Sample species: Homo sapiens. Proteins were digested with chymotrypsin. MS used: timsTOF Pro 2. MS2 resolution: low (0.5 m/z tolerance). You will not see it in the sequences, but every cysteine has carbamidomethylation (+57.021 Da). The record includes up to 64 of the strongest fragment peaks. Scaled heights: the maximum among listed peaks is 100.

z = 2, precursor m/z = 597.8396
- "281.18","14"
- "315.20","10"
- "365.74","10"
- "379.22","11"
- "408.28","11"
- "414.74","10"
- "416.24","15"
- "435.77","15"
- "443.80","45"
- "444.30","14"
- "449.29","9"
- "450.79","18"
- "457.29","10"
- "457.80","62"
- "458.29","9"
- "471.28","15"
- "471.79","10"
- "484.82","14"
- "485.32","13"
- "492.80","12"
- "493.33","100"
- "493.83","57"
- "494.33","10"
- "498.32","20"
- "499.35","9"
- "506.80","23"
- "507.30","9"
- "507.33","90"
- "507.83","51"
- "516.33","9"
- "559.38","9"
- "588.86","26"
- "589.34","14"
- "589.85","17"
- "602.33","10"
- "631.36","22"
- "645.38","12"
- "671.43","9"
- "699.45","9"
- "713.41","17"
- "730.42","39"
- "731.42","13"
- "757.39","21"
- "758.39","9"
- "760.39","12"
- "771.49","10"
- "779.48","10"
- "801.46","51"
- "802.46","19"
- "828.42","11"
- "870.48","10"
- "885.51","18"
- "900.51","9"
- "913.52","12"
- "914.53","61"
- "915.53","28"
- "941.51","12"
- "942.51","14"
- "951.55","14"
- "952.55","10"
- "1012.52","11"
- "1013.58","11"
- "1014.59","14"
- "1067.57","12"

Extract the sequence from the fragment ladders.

The precursor at m/z 597.8396 with charge 2+ has a neutral mass of 1193.665 Da.

Stepping through the y ions from the C-terminus, beginning from water plus a proton (19.018):
y2 281.18: +262.16 = a gap (could be D + F, or D + M(+15.99), or M + M, or V + Y, in either order)
y? 779.48: +498.30 = residues left unassigned
y? 951.55: +172.07 = a gap (could be A + T, or D + G, in either order)
Spacing between the final y ion and MH+: 243.12 = a gap (could be D + K/Q, or E + N, or G + W, or R + S, in either order)

Here is the b series, read from the N-terminus and starting from a proton (1.007):
b? 315.20: +314.19 = a gap (could be K/Q + W, in either order)
b? 416.24: +101.04 = T
b? 631.36: +215.12 = a gap (could be K/Q + S, or N + T, in either order)
b? 730.42: +99.06 = V
b? 801.46: +71.04 = A
b? 914.53: +113.07 = L/I
b? 1013.58: +99.05 = V
Step from the last b ion to MH+ less water: 163.08 = Y

From b 315.20, y 951.55 and the neutral mass: 71.07 = A

What the steps support is [243.12 Da]AT[215.12 Da]VALVY; they leave the rest open. I and L are not distinguished.

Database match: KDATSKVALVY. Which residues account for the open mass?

The gap of 243.12 is KD, calculated 243.122.
The gap of 215.12 is SK, calculated 215.127.
Total: 1193.666 Da calculated, 1193.665 Da from the precursor.

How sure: near certain
Matched peaks: y2 281.18 | y7 779.48 | y9 951.55 | b3 315.20 | b4 416.24 | b6 631.36 | b7 730.42 | b8 801.46 | b9 914.53 | b9++ 457.80 | b10 1013.58 | b10++ 507.33 | b5-H2O 485.32 | b7-NH3 713.41 | precursor-H2O++ 588.86 | b7 isotope 731.42 | b8 isotope 802.46 | b9 isotope 915.53 | y9 isotope 952.55